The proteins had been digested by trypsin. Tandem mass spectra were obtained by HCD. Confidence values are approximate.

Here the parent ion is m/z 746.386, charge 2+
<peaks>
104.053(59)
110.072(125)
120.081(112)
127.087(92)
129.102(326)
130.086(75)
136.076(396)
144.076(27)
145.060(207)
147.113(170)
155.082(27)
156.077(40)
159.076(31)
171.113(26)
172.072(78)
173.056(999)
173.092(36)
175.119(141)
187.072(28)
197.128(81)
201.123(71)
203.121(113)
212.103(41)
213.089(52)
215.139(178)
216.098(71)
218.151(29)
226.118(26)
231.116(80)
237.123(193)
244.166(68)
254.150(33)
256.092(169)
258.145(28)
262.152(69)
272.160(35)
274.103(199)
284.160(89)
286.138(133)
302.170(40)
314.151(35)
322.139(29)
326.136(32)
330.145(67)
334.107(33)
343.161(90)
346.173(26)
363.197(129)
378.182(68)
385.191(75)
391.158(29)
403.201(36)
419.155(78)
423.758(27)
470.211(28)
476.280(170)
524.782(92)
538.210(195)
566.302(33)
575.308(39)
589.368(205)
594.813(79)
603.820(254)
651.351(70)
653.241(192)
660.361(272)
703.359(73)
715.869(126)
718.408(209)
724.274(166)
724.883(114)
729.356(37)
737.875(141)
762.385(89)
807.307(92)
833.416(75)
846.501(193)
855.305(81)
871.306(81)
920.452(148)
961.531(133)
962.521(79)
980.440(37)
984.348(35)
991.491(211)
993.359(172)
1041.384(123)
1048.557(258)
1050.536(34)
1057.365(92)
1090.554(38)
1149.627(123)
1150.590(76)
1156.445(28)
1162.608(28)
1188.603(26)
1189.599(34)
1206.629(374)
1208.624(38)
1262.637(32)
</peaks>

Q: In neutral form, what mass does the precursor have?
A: That works out to 1490.757 Da: (m/z − 1.00728) × 2.

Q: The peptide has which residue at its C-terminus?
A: Residue: arginine (R).

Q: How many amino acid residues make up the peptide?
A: Peptide length = 13 residues.

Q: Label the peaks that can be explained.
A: 173.056: b1 | 1206.629: y11 | 660.361: y12++ | 1048.557: y9 | 603.820: y11++ | 718.408: y6 | 145.060: a1 | 589.368: y5 | 846.501: y7 | 215.139: int LT | 476.280: y4 | 175.119: y1 | 737.875: precursor-NH3++ | 961.531: y8 | 286.138: b2 | 363.197: y3 | 1149.627: y10 | 524.782: y9++ | 343.161: b3 | 284.160: int LTS-H2O | 197.128: int LT-H2O | 594.813: y11-H2O++ | 651.351: y12-H2O++ | 262.152: y2 | 302.170: int LTS | 575.308: y10++ | 272.160: int IGT | 1189.599: y11-NH3 | 254.150: int IGT-H2O | 566.302: y10-H2O++ | 159.076: int GT | 258.145: a2 | 423.758: y7++ | 171.113: int IG | 1188.603: y11-H2O | 346.173: y3-NH3

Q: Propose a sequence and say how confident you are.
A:
1. (+43.01)-EIGTSDKEILTSR 99%

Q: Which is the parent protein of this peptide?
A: Polyribonucleotide nucleotidyltransferase 1, mitochondrial (PNPT1, Q8TCS8), residues 120 to 132.

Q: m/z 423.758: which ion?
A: m/z 423.758: y7++, the last 7 residues (KEILTSR), charge 2+.

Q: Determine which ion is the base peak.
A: At m/z 173.056 the ion is b1, which denotes the first residue (E), charge 1+.